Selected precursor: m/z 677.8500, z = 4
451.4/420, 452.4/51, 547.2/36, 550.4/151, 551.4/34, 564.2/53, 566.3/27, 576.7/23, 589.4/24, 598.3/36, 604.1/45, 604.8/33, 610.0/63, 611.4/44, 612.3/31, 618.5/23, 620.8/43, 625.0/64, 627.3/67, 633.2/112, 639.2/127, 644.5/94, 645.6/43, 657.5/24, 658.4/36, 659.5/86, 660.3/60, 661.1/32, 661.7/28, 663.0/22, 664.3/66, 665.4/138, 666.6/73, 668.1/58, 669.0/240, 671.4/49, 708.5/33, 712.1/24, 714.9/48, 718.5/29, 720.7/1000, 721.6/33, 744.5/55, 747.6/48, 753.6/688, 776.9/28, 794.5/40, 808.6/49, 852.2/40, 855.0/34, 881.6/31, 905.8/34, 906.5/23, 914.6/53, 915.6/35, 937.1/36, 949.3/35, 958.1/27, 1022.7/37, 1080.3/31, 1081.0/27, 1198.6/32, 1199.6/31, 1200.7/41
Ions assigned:
451.4 y1
550.4 y2
665.4 y3
794.5 y4
881.6 y5
663.0 y10^2
639.2 b16^3
720.7 b18^3
753.6 b19^3
633.2 b16-H2O^3
644.5 b9^2 or y15^3
452.4 y1+i
551.4 y2+i
666.6 y3+i
Potential peptides:
1. (tmtpro)-GSQNSSEHRPPASSTSEDVK(tmtpro), probability 0.99
PTMs: a TMTpro tag on the N-terminus and a TMTpro tag on K20; Chemical formula: C99[13C]14H184N30[15N]4O42; Mass error: +1.9 ppm; Taxon: Homo sapiens

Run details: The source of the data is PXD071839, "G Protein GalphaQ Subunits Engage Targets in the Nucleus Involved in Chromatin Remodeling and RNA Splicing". Taxonomy: Homo sapiens. Cleaved with trypsin. The instrument was Orbitrap Fusion, and the fragmentation method was CID. The fragment scans are low resolution (about ±0.5 m/z).